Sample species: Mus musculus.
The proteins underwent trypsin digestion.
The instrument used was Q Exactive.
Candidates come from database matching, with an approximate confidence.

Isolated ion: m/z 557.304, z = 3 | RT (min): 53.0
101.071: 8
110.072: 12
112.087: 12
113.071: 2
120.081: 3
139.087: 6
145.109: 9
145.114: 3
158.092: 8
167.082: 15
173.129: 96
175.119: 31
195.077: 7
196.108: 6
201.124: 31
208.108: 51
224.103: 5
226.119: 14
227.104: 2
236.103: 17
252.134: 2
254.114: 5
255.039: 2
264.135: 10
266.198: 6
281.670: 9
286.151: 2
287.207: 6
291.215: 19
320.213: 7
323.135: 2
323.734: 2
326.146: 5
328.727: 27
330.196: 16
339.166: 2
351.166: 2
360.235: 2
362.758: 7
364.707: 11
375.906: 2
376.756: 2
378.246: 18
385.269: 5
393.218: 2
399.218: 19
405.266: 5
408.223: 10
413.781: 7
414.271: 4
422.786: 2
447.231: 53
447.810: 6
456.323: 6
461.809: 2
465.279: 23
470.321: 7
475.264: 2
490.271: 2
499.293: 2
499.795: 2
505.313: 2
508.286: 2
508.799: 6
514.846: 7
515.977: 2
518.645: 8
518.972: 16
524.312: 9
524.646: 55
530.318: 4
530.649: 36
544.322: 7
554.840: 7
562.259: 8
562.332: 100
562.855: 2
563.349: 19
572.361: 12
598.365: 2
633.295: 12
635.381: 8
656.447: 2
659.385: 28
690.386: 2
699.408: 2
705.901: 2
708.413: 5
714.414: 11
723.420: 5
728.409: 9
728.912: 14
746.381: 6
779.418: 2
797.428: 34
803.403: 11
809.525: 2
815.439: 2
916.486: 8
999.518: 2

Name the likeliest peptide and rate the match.
[+144.1021]-K[+144.1021]RT[+79.9663]LGLADSGQR
Estimated confidence: 99%
Next best: n/a

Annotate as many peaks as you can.
101.071: imm. Q
112.087: imm. R-NH3
145.109: tag ion
158.092: y1-NH3
175.119: y1
286.151: y2-NH3
287.207: b2(2+)
328.727: b3-H3PO4(2+)
385.269: b4-H3PO4(2+)
413.781: b5-H3PO4(2+)
447.231: y4
470.321: b6-H3PO4(2+)
524.646: precursor-H3PO4(3+)
562.259: y5
563.349: b8-H3PO4(2+)
633.295: y6
635.381: b10-H3PO4(2+)
656.447: b3-H3PO4
699.408: b11-H3PO4(2+)
746.381: y7
803.403: y8
916.486: y9
999.518: y10-H3PO4